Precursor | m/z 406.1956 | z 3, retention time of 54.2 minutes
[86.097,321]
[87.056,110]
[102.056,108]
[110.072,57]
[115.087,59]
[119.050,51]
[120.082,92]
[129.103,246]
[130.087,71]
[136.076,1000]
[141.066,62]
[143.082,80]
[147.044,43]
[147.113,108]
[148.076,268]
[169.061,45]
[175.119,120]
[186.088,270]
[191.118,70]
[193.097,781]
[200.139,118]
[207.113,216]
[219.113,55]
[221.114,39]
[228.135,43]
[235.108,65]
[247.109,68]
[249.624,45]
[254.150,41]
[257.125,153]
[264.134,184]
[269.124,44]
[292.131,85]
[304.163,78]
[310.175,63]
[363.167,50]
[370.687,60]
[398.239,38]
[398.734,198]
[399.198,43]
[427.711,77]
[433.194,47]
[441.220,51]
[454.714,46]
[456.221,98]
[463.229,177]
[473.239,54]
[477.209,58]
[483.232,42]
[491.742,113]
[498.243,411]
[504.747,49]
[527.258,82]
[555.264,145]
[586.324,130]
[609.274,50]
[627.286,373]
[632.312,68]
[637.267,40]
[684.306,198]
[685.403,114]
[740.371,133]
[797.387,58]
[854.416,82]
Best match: [+57.0215]-YAANIEGHER
Assignment confidence: 0.50
Other contenders: none
Neutral mass: 1215.565 Da
What each peak is: 86.097 [immonium L/I], 87.056 [immonium N], 102.056 [immonium E], 110.072 [immonium H], 115.087 [AA-28 internal], 136.076 [immonium Y], 143.082 [AA internal], 175.119 [y1], 186.088 [AN internal], 193.097 [a1], 200.139 [NI-28 internal], 221.114 [y3(2+)], 228.135 [NI internal], 249.624 [y4(2+)], 257.125 [AAN internal], 264.134 [a2], 292.131 [b2], 304.163 [y2], 363.167 [b3], 370.687 [y6(2+)], 427.711 [y7(2+)], 441.220 [y3], 454.714 [y8-17(2+)], 463.229 [y8(2+)], 477.209 [b4], 498.243 [y4], 609.274 [y5-18], 627.286 [y5], 740.371 [y6], 854.416 [y7]

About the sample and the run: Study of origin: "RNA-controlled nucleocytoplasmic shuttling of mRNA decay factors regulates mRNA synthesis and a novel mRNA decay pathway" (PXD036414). Organism: Saccharomyces cerevisiae. The study asks how nucleocytoplasmic shuttling of the yeast mRNA decay factor Xrn1, imported by the karyopherin Kap120 through two nuclear localization sequences, controls mRNA synthesis and decay. Proteomics runs profile the interactome of FLAG-tagged Xrn1 purified from yeast. Sample details: treatment: anti-FLAG pull-down (bait Xrn1-FLAG); extract: SDS-PAGE in-gel tryptic digest. For digestion, trypsin was used. Instrument and fragmentation method: Q Exactive, HCD.